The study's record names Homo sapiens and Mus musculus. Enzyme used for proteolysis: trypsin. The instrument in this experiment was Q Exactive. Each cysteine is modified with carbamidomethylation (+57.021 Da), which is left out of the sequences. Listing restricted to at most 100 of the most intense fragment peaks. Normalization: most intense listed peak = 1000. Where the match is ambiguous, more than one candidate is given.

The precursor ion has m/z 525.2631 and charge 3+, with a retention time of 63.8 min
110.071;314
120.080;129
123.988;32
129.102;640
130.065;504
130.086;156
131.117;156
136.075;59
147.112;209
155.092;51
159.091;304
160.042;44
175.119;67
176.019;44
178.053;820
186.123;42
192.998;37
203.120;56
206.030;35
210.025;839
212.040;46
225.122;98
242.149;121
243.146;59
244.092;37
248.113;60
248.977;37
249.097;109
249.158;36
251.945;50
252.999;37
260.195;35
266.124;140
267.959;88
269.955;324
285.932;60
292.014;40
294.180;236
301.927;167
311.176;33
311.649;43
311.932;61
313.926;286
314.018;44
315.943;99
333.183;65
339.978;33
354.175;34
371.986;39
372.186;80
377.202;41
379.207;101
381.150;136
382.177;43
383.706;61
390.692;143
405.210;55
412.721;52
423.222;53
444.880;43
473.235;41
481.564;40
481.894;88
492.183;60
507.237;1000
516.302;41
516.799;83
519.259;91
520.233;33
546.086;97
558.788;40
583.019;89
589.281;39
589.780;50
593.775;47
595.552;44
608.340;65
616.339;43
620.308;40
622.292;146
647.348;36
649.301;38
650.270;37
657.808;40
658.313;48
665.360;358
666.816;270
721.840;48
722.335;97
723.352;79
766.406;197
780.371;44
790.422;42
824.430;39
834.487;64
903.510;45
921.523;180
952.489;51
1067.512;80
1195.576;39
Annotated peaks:
m/z 175.119: y1 +R
m/z 665.360: y5
m/z 333.183: y5²⁺
m/z 766.406: y6 +T
m/z 383.706: y6²⁺
m/z 622.292: b5
m/z 311.649: b5²⁺
m/z 647.348: y5-H2O
m/z 721.840: y12-H2O²⁺
m/z 722.335: y12-NH3²⁺
m/z 249.158: a2
m/z 519.259: parent-H2O³⁺
m/z 136.075: Y immonium
Likeliest peptide: LYCKGADTVIYDR (moderate)
Precursor neutral mass: 1572.767 Da